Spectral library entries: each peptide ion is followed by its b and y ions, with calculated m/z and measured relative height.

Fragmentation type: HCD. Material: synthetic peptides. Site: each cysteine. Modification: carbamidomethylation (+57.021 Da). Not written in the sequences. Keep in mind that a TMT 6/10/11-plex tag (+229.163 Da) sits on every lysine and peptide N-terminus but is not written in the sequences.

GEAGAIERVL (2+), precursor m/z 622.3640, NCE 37
132.102 4 y1
231.170 13 y2
287.192 10 b1
387.271 33 y3
416.234 26 b2
487.271 10 b3
507.283 100 b8^2+
544.293 17 b4
556.817 17 b9^2+
615.330 80 b5
629.398 3 y5
700.435 8 y6
728.414 39 b6
757.457 8 y7
828.494 18 y8
857.457 20 b7
957.536 5 y9

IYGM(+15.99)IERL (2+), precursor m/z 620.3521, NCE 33
132.102 6 y1
288.203 63 y2
343.254 100 b1
417.246 6 y3
506.318 29 b2
530.330 13 y4
554.805 64 b7^2+
563.339 36 b3
710.374 44 b4
734.387 13 y6
823.459 26 b5
897.450 46 y7
952.501 29 b6

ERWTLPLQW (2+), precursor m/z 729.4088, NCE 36
205.097 19 y1
333.156 16 y2
359.213 8 b1
401.724 16 b4^2+
458.266 38 b5^2+
506.793 100 b6^2+
515.314 14 b2
543.293 16 y4
563.335 64 b7^2+
627.364 80 b8^2+
656.377 9 y5
701.393 5 b3
757.424 7 y6
802.441 22 b4
915.525 68 b5
1012.578 11 b6
1099.605 11 y8
1125.662 63 b7
1253.720 20 b8

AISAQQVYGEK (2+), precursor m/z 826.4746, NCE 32
301.207 100 b1
376.276 70 y1
414.291 82 b2
501.323 53 b3
505.318 18 y2
562.340 76 y3
572.361 41 b4
700.419 51 b5
725.403 97 y4
824.472 42 y5
828.478 70 b6
927.546 59 b7
952.530 30 y6
1080.589 23 y7
1090.609 24 b8
1147.631 7 b9
1151.626 22 y8
1238.658 48 y9
1276.673 17 b10
1351.742 19 y10

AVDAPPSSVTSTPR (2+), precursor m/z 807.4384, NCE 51
175.119 22 y1
272.172 20 y2
301.207 57 b1
373.219 2 y3
400.276 18 b2
460.251 3 y4
515.303 100 b3
561.299 2 y5
586.340 53 b4
683.393 3 b5
747.400 1 y7
834.432 1 y8
931.484 1 y9
1028.537 1 y10
1099.574 2 y11

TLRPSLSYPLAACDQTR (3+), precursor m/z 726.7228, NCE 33
175.119 41 y1
276.167 6 y2
300.705 27 b3^2+
331.218 5 b1
340.145 3 y5^2+
349.232 2 b4^2+
392.748 6 b5^2+
404.225 100 y3
444.302 5 b2
449.290 8 b6^2+
467.724 3 y8^2+
492.806 38 b7^2+
516.251 59 y9^2+
519.252 10 y4
574.337 89 b8^2+
597.782 8 y10^2+
600.403 8 b3
622.864 46 b9^2+
679.283 21 y5
679.406 72 b10^2+
714.924 79 b11^2+
750.320 37 y6
750.443 41 b12^2+
821.357 64 y7
887.972 59 b14^2+
924.475 4 y16^2+
934.441 23 y8
952.001 10 b15^2+
984.604 11 b7
1002.525 6 b16^2+
1031.494 59 y9
1147.667 17 b8
1194.557 6 y10
1281.589 5 y11
1578.758 3 y14